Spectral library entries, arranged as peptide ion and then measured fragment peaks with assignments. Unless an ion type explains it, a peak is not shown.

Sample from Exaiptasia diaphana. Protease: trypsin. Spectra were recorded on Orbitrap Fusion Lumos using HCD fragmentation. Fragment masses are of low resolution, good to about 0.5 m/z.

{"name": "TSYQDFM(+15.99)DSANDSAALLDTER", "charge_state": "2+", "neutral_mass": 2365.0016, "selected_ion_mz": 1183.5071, "msms": [[120.2,150,"immonium F"],[136.2,752,"immonium Y"],[175.3,520,"y1"],[304.3,168,"y2"],[334.3,312,"b3-H2O"],[405.4,910,"y3"],[503.3,148,"y4-NH3"],[520.3,859,"y4"],[521.3,213,"y4 isotope"],[577.4,196,"b5-H2O"],[595.3,258,"b5"],[633.4,930,"y5"],[634.4,181,"y5 isotope"],[724.4,162,"b6-H2O"],[746.5,768,"y6"],[747.5,197,"y6 isotope"],[817.5,682,"y7"],[818.5,233,"y7 isotope"],[888.6,423,"y8"],[975.6,999,"y9"],[976.5,314,"y9 isotope"],[1090.6,553,"y10"],[1174.8,166,"precursor-H2O++"],[1204.7,802,"y11"],[1205.7,343,"y11 isotope"],[1275.7,624,"y12"],[1276.7,277,"y12 isotope"],[1362.7,696,"y13"],[1363.8,270,"y13 isotope"],[1477.7,444,"y14"],[1478.7,209,"y14 isotope"]]}
Certainty: firm